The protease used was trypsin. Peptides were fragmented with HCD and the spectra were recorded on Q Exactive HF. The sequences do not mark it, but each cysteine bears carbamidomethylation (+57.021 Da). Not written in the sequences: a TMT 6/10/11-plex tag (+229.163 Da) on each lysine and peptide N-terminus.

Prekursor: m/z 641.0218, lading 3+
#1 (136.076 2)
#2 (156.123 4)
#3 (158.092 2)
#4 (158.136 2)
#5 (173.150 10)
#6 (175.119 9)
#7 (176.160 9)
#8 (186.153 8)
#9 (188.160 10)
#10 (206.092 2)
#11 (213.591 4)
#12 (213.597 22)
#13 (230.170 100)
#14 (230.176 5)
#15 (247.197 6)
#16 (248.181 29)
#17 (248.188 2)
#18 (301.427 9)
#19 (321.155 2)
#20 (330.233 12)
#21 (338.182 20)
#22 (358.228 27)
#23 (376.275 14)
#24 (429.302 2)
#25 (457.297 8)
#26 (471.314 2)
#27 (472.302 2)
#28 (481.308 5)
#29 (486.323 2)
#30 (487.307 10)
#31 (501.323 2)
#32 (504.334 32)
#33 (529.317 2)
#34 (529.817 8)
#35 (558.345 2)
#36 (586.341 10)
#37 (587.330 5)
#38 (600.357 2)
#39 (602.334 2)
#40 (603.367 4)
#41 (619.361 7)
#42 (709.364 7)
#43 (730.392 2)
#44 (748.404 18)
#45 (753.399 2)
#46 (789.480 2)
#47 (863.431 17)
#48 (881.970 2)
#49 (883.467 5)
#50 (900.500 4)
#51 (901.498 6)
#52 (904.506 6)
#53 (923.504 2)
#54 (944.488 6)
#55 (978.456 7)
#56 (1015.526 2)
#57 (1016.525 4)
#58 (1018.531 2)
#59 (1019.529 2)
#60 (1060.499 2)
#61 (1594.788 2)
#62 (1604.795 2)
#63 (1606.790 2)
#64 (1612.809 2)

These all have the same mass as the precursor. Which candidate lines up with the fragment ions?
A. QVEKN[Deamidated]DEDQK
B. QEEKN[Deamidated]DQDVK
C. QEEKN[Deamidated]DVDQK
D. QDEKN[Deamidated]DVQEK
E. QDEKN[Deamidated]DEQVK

A.

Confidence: 0.99
Peak annotations: 230.170 is whole tag; 504.334 is y(2); 358.228 is b(1); 748.404 is y(4); 863.431 is y(5); 376.275 is y(1); 330.233 is a(1); 487.307 is y(2)-NH3; 586.341 is b(3); 457.297 is b(2); 529.817 is b(5)^2; 978.456 is y(6); 709.364 is b(8)^2; 619.361 is y(3); 587.330 is b(6)^2; 558.345 is a(3); 602.334 is y(3)-NH3; 429.302 is a(2); 486.323 is y(2)-H2O; 472.302 is b(4)^2; 730.392 is y(4)-H2O